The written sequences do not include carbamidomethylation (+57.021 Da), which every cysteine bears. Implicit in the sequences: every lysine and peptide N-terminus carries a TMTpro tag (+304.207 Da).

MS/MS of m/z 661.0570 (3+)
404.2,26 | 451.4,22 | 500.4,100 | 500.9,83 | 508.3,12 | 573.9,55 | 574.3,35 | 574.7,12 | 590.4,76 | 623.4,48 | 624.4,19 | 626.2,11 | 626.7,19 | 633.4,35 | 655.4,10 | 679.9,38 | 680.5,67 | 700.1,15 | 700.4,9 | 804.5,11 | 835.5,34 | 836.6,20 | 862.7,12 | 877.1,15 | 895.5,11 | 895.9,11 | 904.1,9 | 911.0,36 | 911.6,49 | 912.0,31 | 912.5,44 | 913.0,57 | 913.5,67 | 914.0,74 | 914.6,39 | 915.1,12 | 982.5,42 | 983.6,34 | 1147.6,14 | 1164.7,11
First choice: FKDFPDTAK, 99%
Formula: C74[13C]21H148N14[15N]6O24 | Intensity explained: 29% | Cleavages seen: 4 of 8 | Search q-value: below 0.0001 | Organism: Streptomyces formicae | Measured neutral mass: 1980.149 Da
Peak identities: y1 (451.4); b3++ (500.4); b4++ (573.9); y3 (623.4); y3 iso1 (624.4); precursor-H2O+++ (655.4); b6++ (679.9); y5 (835.5); y5 iso1 (836.6); y6 (982.5)

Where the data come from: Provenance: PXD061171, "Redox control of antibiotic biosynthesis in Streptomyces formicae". The sample material stems from Streptomyces formicae. The protein sample was treated with trypsin for digestion. Setup: Orbitrap Eclipse, CID. Fragment masses are of low resolution, good to about 0.5 m/z.